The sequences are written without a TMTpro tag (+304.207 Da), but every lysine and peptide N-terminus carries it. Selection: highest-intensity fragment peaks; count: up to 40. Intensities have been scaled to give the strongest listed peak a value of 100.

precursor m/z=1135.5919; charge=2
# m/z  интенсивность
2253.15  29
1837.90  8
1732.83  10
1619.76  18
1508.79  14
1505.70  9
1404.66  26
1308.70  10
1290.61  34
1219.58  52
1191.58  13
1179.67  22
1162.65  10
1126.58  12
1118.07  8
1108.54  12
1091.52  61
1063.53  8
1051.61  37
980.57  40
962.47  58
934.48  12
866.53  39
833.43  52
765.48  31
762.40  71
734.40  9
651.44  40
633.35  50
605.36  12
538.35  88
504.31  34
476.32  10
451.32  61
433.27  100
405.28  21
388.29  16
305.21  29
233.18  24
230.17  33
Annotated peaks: 451.32 is y1 +K; 538.35 is y2 +S; 651.44 is y3 +L; 765.48 is y4 +N; 866.53 is y5 +T; 980.57 is y6 +N; 1051.61 is y7 +A; 1179.67 is y8 +Q; 1308.70 is y9 +E; 1508.79 is y11 +AE; 1837.90 is y14 +AEE; 433.27 is b1 +Q; 504.31 is b2 +A; 633.35 is b3 +E; 762.40 is b4 +E; 833.43 is b5 +A; 962.47 is b6 +E; 1091.52 is b7 +E; 1219.58 is b8 +Q; 1290.61 is b9 +A; 1404.66 is b10 +N; 1505.70 is b11 +T; 1619.76 is b12 +N; 1732.83 is b13 +L; 1162.65 is y8-NH3; 405.28 is a1; 476.32 is a2; 605.36 is a3; 734.40 is a4; 934.48 is a6; 1191.58 is a8; 1126.58 is prec-H2O^2+; 305.21 is cleaved tag
Putative peptide: QAEEAEEQANTNLSK (99%)
Modifications: only the fixed ones
Formula: C82[13C]14H158N22[15N]4O36
Calculated mass: 2269.1683 Da
Precursor error: +0.4 ppm
Intensity explained: 89%
Bond coverage: 14 of 14
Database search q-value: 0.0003
Residues whose order the peaks leave open: none

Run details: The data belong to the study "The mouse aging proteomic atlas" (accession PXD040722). The sample was prepared from Mus musculus. Conditions of this sample: strain: C57BL/6J; genotype: wild type; mixed in run: ages 6, 15, 24 and 30 months. Protease used: trypsin. MS/MS acquired on Orbitrap Fusion Lumos.